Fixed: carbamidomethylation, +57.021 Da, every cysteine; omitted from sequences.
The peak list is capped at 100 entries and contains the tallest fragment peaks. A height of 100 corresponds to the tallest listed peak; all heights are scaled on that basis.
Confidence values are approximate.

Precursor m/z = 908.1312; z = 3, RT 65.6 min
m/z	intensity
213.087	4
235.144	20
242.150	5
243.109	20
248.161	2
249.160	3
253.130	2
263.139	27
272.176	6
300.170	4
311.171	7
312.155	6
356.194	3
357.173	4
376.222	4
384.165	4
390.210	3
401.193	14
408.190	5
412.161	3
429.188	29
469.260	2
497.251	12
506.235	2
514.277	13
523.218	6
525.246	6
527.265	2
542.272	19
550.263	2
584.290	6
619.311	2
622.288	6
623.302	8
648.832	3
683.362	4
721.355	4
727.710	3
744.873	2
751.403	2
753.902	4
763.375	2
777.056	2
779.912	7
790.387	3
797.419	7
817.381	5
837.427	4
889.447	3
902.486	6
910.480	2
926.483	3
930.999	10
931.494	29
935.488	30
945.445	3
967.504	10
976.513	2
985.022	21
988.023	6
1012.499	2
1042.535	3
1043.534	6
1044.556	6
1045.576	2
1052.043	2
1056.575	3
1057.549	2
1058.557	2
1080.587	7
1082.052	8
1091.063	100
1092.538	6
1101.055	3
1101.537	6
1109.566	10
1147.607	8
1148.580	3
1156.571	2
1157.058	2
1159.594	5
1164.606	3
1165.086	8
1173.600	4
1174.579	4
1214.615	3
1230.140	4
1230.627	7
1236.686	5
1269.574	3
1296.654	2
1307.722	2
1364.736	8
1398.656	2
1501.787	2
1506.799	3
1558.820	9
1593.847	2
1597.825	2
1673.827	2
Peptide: GGQWIPDVPVDGHGAGVIGGGIVGHGSAR
Chance of being right: 0.99
Molecular formula: C119H184N38O36 | Calculated mass: 2721.3735 Da | Error: -0.7 ppm | From protein: Uncharacterized protein (PSYICH_LOCUS2887, A0A9P0G8D1) | Species: Psylliodes chrysocephalus | Precursor neutral mass: 2721.372 Da
Matched peaks: y4 at 390.21 | y5 at 527.27 | y6 at 584.29 | y7 at 683.36 | y10 at 910.48 | y11 at 967.50 | y12 at 1080.59 | y14 at 1236.69 | y15 at 1307.72 | y16 at 1364.74 | y17 at 1501.79 | y17^2 at 751.40 | y18 at 1558.82 | y18^2 at 779.91 | y19^2 at 837.43 | y21^2 at 935.49 | y22^2 at 985.02 | y23^2 at 1042.54 | y24^2 at 1091.06 | y25^2 at 1147.61 | b3 at 243.11 | b4 at 429.19 | b5 at 542.27 | y21-H2O^2 at 926.48 | y22-NH3^2 at 976.51 | y24-H2O^2 at 1082.05 | b4-NH3 at 412.16 | b5-NH3 at 525.25 | b14-NH3 at 1398.66 | a4 at 401.19 | a5 at 514.28 | PD internal at 213.09 | WI-CO internal at 272.18 | WI internal at 300.17 | PDV internal at 312.16 | PVDGH internal at 506.24 | PDVPVD internal at 623.30

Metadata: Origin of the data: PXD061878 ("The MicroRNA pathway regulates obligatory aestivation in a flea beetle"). Organism of origin: Psylliodes chrysocephalus. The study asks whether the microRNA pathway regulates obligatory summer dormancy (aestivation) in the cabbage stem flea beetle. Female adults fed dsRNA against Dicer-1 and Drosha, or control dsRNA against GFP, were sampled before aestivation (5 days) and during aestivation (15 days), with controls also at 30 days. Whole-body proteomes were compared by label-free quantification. Protein digestion was performed with trypsin. The fragmentation method was HCD, and the measurements were made on Q Exactive.